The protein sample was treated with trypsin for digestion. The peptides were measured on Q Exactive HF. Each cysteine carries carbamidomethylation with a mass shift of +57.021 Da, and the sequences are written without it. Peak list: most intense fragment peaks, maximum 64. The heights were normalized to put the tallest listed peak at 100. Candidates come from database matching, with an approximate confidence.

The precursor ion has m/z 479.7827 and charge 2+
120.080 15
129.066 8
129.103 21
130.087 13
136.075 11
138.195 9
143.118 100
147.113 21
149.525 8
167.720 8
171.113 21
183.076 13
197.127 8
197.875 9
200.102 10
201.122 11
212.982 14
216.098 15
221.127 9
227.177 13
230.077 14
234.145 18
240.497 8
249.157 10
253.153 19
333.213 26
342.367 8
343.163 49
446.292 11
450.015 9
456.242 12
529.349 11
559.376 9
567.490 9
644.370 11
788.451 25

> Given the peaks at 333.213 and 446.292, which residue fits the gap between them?
The gap equals 113.079 and corresponds to leucine or isoleucine (L/I), which has a residue mass of 113.084.

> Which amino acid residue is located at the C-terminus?
It is lysine (K).

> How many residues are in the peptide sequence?
A total of 9 residues.

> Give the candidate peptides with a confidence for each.
AVNDLIVSK
Conf.: confident, 99%
Other contenders: -

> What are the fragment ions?
129.103 [y1-H2O], 130.087 [y1-NH3], 143.118 [a2], 147.113 [y1], 171.113 [b2], 227.177 [internal-LI], 230.077 [internal-ND], 234.145 [y2], 333.213 [y3], 343.163 [internal-NDL], 446.292 [y4], 456.242 [internal-NDLI], 559.376 [y5], 788.451 [y7]

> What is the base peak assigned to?
Ion a2 is the peak at m/z 143.118: the first 2 residues (AV), charge 1+, minus CO.

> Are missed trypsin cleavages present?
None.

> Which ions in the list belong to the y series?
y1, y2, y3, y4, y5 and y7.

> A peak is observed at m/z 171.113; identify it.
At m/z 171.113 the ion is b2, which denotes the first 2 residues (AV), charge 1+.